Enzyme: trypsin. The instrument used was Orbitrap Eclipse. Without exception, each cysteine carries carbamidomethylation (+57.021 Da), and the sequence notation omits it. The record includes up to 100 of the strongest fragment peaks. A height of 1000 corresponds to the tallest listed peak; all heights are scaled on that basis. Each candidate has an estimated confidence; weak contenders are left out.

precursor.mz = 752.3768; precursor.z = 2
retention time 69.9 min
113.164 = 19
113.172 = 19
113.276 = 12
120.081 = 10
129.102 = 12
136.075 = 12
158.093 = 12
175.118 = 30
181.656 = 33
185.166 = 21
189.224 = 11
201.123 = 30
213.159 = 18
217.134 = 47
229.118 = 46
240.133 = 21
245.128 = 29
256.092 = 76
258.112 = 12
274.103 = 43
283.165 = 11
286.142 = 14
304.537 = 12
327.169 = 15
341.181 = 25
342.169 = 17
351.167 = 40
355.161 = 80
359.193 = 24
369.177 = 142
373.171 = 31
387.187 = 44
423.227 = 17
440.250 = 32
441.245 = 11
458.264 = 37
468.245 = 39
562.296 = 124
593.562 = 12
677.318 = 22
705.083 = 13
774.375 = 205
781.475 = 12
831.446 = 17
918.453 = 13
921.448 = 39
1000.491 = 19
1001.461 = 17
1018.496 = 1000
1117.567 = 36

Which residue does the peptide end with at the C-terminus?
Arginine, R.

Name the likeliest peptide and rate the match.
LDGTVPFPDSATGAR [0.99]

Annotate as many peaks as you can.
120.081 (immonium F), 158.093 (y1-NH3), 175.118 (y1), 201.123 (a2), 217.134 (PF-CO internal), 229.118 (b2), 245.128 (PF internal), 256.092 (DGT-H2O internal), 274.103 (DGT internal), 286.142 (b3), 359.193 (a4), 369.177 (b4-H2O), 373.171 (DGTV internal), 387.187 (b4), 468.245 (b5-H2O), 562.296 (y6), 677.318 (y7), 774.375 (y8), 921.448 (y9), 1000.491 (y10-H2O), 1001.461 (y10-NH3), 1018.496 (y10), 1117.567 (y11)

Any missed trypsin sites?
The peptide contains none.

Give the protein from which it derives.
Probable tRNA-dihydrouridine synthase (dus, P9WNS7), residues 340 to 354.